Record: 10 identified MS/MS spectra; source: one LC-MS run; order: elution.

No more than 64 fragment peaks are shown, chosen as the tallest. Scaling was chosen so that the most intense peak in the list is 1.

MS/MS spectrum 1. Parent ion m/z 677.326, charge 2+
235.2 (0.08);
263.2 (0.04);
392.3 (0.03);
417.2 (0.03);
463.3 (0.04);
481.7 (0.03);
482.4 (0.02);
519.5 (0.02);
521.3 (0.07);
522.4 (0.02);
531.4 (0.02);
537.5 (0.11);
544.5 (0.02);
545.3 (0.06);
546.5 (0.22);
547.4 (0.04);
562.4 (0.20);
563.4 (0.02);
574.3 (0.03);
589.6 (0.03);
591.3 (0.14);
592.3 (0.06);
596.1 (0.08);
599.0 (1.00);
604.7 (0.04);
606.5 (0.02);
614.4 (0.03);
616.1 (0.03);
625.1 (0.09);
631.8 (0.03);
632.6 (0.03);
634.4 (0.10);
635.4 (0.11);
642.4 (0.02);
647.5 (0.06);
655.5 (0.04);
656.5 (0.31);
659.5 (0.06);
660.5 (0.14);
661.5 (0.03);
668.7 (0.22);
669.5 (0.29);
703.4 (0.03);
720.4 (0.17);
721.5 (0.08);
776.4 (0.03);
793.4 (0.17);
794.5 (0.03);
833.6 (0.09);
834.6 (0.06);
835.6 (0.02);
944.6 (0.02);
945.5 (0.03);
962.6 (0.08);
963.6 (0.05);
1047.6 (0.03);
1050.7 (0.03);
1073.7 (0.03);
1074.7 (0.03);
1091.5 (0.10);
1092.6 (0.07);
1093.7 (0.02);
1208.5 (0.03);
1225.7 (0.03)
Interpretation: YVEEIEQRC(+57.02)K (confidence 0.99)
PTMs: carbamidomethylation on C9 | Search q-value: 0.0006 | Protein match: Regulatory protein DegR (degR, P68731) | Protein positions: 38-47
Matched peaks:
463.3 y_3
591.3 y_4
720.4 y_5
833.6 y_6
417.2 y_6²⁺
962.6 y_7
1091.5 y_8
546.5 y_8²⁺
263.2 b_2
392.3 b_3
521.3 b_4
634.4 b_5
1047.6 b_8
574.3 y_4-NH3
703.4 y_5-NH3
945.5 y_7-NH3
537.5 y_8-H2O²⁺
235.2 a_2
522.4 b_4 iso1
592.3 y_4 iso1
721.5 y_5 iso1
834.6 y_6 iso1
963.6 y_7 iso1
1092.6 y_8 iso1

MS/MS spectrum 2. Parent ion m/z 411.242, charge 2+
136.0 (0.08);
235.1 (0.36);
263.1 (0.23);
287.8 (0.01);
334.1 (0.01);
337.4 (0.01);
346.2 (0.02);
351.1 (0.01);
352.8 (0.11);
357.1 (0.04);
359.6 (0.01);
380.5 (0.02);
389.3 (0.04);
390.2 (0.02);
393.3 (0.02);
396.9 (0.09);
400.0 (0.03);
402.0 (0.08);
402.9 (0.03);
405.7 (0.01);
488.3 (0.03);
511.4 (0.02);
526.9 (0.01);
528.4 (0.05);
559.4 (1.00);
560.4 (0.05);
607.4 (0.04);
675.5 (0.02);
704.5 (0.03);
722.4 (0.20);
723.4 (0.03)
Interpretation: VYAELVK (confidence 0.99)
PTMs: none | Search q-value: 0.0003 | Protein match: PTS system trehalose-specific EIIBC component (treP, P39794) | Protein positions: 74-80
Matched peaks:
488.3 y_4
559.4 y_5
722.4 y_6
263.1 b_2
334.1 b_3
704.5 y_6-H2O
352.8 y_6-H2O²⁺
235.1 a_2
402.0 precursor-H2O²⁺
136.0 Imm-Y
560.4 y_5 iso1
723.4 y_6 iso1

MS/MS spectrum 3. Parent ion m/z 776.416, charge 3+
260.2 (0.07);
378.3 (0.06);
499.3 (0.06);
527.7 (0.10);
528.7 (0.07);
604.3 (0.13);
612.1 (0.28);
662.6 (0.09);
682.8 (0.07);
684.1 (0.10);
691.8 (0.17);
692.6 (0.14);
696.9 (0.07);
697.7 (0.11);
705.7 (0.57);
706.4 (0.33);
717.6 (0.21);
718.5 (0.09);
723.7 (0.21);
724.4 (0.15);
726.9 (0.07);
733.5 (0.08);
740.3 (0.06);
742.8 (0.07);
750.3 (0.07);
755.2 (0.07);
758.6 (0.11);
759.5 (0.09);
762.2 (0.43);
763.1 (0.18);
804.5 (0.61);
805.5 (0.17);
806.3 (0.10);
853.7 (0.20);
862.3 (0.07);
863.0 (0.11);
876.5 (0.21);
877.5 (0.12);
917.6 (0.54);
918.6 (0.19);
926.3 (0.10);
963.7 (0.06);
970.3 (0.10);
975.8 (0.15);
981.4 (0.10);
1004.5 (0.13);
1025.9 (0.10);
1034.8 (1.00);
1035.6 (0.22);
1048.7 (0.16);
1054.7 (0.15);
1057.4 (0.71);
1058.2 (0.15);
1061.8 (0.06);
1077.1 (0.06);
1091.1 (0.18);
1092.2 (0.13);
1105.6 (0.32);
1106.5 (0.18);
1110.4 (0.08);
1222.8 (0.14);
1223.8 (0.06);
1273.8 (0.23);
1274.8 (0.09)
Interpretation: TLYVQRDQTPAHLSLSQELK (confidence 0.99)
PTMs: none | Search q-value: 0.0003 | Protein match: Iron-sulfur cluster assembly protein SufD (sufD, O32165) | Protein positions: 91-110
Matched peaks:
260.2 y_2
604.3 y_5
804.5 y_7
917.6 y_8
1054.7 y_9
1222.8 y_11
612.1 y_11²⁺
662.6 y_12²⁺
726.9 y_13²⁺
926.3 y_16²⁺
975.8 y_17²⁺
1057.4 y_18²⁺
742.8 y_19³⁺
378.3 b_3
876.5 b_7
1004.5 b_8
1105.6 b_9
1273.8 b_11
762.2 b_13²⁺
970.3 b_17²⁺
1034.8 b_18²⁺
1091.1 b_19²⁺
499.3 y_4-H2O
696.9 b_12-H2O²⁺
733.5 a_6
717.6 y_13-H2O²⁺ or y_6
853.7 b_15-H2O²⁺ or y_15-NH3²⁺
805.5 y_7 iso1
877.5 b_7 iso1
918.6 y_8 iso1
1106.5 b_9 iso1
1223.8 y_11 iso1
1274.8 b_11 iso1

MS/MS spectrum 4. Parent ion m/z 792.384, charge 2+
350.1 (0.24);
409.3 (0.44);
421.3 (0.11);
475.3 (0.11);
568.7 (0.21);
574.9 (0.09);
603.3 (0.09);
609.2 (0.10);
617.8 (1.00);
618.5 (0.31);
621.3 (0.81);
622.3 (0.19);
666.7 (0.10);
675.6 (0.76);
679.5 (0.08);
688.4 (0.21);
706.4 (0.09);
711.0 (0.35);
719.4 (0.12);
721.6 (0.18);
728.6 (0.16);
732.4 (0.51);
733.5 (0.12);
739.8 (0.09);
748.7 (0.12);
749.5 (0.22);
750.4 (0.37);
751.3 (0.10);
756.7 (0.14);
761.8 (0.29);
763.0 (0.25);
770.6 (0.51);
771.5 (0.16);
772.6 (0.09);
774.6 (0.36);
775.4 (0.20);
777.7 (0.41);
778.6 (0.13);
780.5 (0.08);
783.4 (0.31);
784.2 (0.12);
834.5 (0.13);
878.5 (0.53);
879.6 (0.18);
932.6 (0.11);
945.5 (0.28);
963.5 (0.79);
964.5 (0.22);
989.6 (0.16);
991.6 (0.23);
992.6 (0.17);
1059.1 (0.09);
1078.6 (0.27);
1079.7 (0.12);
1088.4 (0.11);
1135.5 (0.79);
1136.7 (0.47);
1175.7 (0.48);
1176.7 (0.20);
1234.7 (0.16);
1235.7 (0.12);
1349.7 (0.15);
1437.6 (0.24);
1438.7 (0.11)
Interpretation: YADVGSLKEPDFDK (confidence 0.99)
PTMs: none | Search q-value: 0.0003 | Protein match: Petrobactin-binding protein YclQ (yclQ, P94421) | Protein positions: 97-110
Matched peaks:
409.3 y_3
621.3 y_5
750.4 y_6
878.5 y_7
991.6 y_8
1078.6 y_9
1135.5 y_10
1234.7 y_11
617.8 y_11²⁺
1349.7 y_12
675.6 y_12²⁺
711.0 y_13²⁺
350.1 b_3
706.4 b_7
834.5 b_8
963.5 b_9
1175.7 b_11
1437.6 b_13
719.4 b_13²⁺
603.3 y_5-H2O
732.4 y_6-H2O
688.4 b_7-H2O
945.5 b_9-H2O
421.3 a_4
783.4 precursor-H2O²⁺
622.3 y_5 iso1
733.5 y_6-H2O iso1
751.3 y_6 iso1
879.6 y_7 iso1
964.5 b_9 iso1
992.6 y_8 iso1
1079.7 y_9 iso1
1136.7 y_10 iso1
1176.7 b_11 iso1
1235.7 y_11 iso1
1438.7 b_13 iso1

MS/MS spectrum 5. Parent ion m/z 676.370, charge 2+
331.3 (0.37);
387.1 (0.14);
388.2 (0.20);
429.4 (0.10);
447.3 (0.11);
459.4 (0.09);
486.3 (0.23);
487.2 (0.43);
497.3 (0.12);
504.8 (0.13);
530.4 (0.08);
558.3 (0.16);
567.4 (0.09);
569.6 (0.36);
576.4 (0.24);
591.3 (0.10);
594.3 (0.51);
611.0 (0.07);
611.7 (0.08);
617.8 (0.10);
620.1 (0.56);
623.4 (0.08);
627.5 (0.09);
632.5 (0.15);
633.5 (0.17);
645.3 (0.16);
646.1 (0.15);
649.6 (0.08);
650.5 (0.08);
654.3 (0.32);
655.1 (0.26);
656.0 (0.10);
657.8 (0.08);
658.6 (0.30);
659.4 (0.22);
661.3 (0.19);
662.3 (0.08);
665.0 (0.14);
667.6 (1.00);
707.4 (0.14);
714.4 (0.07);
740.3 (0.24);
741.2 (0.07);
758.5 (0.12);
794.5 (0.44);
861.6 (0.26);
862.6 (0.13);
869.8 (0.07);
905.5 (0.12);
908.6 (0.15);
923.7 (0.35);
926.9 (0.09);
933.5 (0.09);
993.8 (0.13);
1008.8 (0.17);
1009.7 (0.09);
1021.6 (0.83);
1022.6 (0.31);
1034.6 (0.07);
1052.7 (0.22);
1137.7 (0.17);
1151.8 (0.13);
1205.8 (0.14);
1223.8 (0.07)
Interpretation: ITEFFRNLPSK (confidence 0.99)
PTMs: none | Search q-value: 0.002 | Protein match: Uncharacterized protein YhfH (yhfH, O07606) | Protein positions: 7-17
Matched peaks:
331.3 y_3
558.3 y_5
714.4 y_6
861.6 y_7
1008.8 y_8
1137.7 y_9
569.6 y_9²⁺
620.1 y_10²⁺
794.5 b_6
908.6 b_7
1021.6 b_8
1205.8 b_10
611.0 y_10-H2O²⁺
667.6 precursor-H2O²⁺
862.6 y_7 iso1
1009.7 y_8 iso1
1022.6 b_8 iso1

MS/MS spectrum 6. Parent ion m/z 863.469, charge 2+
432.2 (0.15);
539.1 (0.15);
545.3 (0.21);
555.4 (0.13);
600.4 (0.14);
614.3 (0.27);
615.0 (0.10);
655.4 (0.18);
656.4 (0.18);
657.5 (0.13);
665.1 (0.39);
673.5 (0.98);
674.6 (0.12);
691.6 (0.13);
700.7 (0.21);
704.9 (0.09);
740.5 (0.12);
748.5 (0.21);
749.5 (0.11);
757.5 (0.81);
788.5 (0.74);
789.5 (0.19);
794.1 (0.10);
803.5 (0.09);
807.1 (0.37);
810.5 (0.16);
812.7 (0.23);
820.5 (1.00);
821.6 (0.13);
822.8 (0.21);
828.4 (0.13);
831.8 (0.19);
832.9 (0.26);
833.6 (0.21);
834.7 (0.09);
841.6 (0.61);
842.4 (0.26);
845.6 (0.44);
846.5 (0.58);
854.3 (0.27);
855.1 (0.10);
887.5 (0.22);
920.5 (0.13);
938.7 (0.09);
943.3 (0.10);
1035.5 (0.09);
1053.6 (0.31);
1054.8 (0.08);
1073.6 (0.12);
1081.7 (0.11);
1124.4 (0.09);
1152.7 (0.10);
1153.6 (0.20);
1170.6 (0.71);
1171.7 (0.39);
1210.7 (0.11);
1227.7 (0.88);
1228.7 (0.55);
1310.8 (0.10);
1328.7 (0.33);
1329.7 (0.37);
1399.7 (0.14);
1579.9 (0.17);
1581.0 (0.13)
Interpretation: IVNATGPWVDQLREK (confidence 0.99)
PTMs: none | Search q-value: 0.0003 | Protein match: Aerobic glycerol-3-phosphate dehydrogenase (glpD, P18158) | Protein positions: 228-242
Matched peaks:
432.2 y_3
545.3 y_4
673.5 y_5
788.5 y_6
887.5 y_7
1073.6 y_8
1170.6 y_9
1227.7 y_10
614.3 y_10²⁺
1328.7 y_11
665.1 y_11²⁺
1399.7 y_12
700.7 y_12²⁺
757.5 y_13²⁺
807.1 y_14²⁺
938.7 b_9
1053.6 b_10
1579.9 b_14
655.4 y_5-H2O
656.4 y_5-NH3
1210.7 y_10-NH3
1310.8 y_11-H2O
920.5 b_9-H2O
1153.6 y_9-NH3 or a_11
674.6 y_5 iso1
789.5 y_6 iso1
1171.7 y_9 iso1
1228.7 y_10 iso1
1581.0 b_14 iso1

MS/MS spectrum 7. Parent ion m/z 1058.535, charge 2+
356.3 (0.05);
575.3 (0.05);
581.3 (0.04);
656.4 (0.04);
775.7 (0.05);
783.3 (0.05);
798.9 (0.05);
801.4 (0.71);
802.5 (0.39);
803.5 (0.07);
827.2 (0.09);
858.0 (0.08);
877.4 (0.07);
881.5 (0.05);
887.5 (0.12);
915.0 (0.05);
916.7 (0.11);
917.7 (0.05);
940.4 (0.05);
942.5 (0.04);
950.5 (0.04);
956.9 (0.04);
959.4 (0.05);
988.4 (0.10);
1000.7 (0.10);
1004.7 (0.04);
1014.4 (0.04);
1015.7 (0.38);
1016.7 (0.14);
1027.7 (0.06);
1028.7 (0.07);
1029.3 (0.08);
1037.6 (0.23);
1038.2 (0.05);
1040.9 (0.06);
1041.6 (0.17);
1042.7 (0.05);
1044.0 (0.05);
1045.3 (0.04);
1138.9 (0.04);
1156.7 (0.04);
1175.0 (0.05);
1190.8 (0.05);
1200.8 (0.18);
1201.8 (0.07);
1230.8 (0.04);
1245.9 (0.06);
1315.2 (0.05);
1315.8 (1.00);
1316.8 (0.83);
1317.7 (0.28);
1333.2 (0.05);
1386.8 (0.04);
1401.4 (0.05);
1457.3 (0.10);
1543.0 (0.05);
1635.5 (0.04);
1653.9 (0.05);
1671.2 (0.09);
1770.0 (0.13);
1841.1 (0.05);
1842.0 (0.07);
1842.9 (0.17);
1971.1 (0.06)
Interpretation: AAMETGVARITVDPEEVAEK (confidence 0.99)
PTMs: none | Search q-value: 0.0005 | Protein match: Bifunctional malic/malolactic enzyme (ytsJ, O34962) | Protein positions: 382-401
Matched peaks:
575.3 y_5
801.4 y_7
916.7 y_8
1015.7 y_9
1842.9 y_17
887.5 b_9
1000.7 b_10
1200.8 b_12
1315.8 b_13
1671.2 b_16
1770.0 b_17
1841.1 b_18
1653.9 b_16-NH3
827.2 b_16-H2O²⁺
802.5 y_7 iso1
917.7 y_8 iso1
1016.7 y_9 iso1
1201.8 b_12 iso1
1316.8 b_13 iso1
1842.0 b_18 iso1

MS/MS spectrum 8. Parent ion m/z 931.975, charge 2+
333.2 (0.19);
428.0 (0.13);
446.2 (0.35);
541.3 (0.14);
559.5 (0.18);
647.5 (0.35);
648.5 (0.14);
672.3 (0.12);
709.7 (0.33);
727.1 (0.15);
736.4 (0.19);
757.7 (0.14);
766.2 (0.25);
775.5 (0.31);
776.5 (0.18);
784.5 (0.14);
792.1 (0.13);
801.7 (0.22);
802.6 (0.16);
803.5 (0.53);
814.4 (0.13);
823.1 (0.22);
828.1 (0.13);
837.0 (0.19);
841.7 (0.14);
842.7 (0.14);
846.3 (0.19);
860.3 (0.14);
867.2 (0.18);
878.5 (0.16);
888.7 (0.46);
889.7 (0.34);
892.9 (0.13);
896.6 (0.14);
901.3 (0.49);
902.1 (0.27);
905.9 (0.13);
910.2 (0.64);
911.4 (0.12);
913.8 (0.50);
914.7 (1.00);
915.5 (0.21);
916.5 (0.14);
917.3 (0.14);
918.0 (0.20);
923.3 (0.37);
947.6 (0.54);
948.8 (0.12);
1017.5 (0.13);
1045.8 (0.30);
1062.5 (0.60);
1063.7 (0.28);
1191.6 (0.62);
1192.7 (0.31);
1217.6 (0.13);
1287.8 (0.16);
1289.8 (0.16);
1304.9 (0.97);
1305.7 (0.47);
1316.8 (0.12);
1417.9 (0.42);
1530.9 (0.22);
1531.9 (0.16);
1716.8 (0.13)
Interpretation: SMNIILEDTAQGTRWK (confidence 0.99)
PTMs: none | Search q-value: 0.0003 | Protein match: Cysteine--tRNA ligase (cysS, Q06752) | Protein positions: 448-463
Matched peaks:
647.5 y_5
775.5 y_6
846.3 y_7
947.6 y_8
1062.5 y_9
1191.6 y_10
1304.9 y_11
1417.9 y_12
709.7 y_12²⁺
823.1 y_14²⁺
888.7 y_15²⁺
446.2 b_4
559.5 b_5
672.3 b_6
801.7 b_7
1017.5 b_9
1716.8 b_15
1287.8 y_11-NH3
541.3 b_5-H2O
784.5 b_7-NH3
333.2 b_3 or y_2
766.2 y_13²⁺ or b_14²⁺
1530.9 b_14 or y_13
923.3 precursor-H2O²⁺
648.5 y_5 iso1
776.5 y_6 iso1
948.8 y_8 iso1
1063.7 y_9 iso1
1192.7 y_10 iso1
1305.7 y_11 iso1

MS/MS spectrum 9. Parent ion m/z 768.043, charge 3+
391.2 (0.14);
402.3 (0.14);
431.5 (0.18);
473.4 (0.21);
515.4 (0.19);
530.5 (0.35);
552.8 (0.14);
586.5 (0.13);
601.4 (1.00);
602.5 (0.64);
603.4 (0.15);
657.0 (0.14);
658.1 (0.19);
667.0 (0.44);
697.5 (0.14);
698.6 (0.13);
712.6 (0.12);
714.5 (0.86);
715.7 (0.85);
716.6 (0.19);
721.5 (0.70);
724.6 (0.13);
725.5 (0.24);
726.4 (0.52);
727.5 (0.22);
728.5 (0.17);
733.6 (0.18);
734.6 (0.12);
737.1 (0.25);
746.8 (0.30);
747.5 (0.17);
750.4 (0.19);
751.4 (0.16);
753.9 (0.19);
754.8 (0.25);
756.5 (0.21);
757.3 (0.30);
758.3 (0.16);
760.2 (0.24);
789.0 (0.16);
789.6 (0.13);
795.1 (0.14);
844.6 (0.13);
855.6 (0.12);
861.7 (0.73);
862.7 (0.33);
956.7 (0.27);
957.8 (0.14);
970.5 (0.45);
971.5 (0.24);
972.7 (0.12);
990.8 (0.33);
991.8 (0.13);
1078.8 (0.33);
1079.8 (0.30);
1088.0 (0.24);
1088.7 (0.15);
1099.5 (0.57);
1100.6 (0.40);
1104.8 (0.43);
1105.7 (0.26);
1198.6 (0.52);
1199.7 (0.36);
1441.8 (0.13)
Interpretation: SFRGYDEDEVNEFLAQVRK (confidence 0.99)
PTMs: none | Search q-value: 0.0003 | Protein match: Septum site-determining protein DivIVA (divIVA, P71021) | Protein positions: 16-34
Matched peaks:
402.3 y_3
530.5 y_4
601.4 y_5
714.5 y_6
861.7 y_7
431.5 y_7²⁺
990.8 y_8
1104.8 y_9
552.8 y_9²⁺
667.0 y_11²⁺
724.6 y_12²⁺
789.0 y_13²⁺
956.7 y_16²⁺
391.2 b_3
726.4 b_6
855.6 b_7
970.5 b_8
1099.5 b_9
1198.6 b_10
657.0 b_11²⁺
1441.8 b_12
721.5 b_12²⁺
795.1 b_13²⁺
1078.8 b_18²⁺
697.5 y_6-NH3
844.6 y_7-NH3
658.1 y_11-H2O²⁺
712.6 b_12-H2O²⁺
727.5 b_6 iso1
862.7 y_7 iso1
971.5 b_8 iso1
991.8 y_8 iso1
1100.6 b_9 iso1
1105.7 y_9 iso1
1199.7 b_10 iso1

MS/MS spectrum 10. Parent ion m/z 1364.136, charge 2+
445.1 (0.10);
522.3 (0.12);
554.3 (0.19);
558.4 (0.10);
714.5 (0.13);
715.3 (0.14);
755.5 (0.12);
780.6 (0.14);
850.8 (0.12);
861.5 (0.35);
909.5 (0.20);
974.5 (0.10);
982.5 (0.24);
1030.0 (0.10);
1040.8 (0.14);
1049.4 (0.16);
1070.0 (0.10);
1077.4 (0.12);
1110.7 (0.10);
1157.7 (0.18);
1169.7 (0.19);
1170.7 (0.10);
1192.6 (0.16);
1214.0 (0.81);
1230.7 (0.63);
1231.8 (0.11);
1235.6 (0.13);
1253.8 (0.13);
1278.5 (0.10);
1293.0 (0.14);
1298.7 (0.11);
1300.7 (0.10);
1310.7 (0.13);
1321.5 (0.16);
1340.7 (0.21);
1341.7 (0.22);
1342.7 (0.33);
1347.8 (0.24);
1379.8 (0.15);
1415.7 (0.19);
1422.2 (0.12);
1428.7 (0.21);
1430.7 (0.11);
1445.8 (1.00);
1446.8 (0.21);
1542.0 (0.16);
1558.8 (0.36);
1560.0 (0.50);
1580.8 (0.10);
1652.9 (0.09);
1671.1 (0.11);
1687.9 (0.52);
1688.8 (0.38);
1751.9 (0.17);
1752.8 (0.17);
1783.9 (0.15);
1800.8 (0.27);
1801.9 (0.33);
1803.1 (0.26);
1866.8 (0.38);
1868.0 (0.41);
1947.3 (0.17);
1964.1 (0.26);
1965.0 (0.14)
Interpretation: TAELGYEYIELSPREDFC(+57.02)PFYK (confidence 0.99)
PTMs: carbamidomethylation on C18 | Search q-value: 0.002 | Protein match: Protein IolH (iolH, P42418) | Protein positions: 23-44
Matched peaks:
554.3 y_4
714.5 y_5
861.5 y_6
1445.8 y_11
1558.8 y_12
1687.9 y_13
1800.8 y_14
1964.1 y_15
982.5 y_15²⁺
1214.0 y_19²⁺
1278.5 y_20²⁺
1040.8 b_9
1169.7 b_10
1751.9 b_15
1866.8 b_16
1340.7 y_10-H2O
1428.7 y_11-NH3
1783.9 y_14-NH3
909.5 b_8-H2O
1170.7 b_10 iso1
1446.8 y_11 iso1
1688.8 y_13 iso1
1752.8 b_15 iso1
1801.9 y_14 iso1
1868.0 b_16 iso1
1965.0 y_15 iso1

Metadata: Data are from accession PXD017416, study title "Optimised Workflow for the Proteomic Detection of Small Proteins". Species: Bacillus subtilis subsp. subtilis str. 168. The sample: strain: 168 trp+; material: cells; extract: Lys-C digest; method: LTQ Orbitrap Elite, CID. Ion dissociation was performed by CID. Low-resolution MS/MS; allow 0.5 m/z on fragment masses.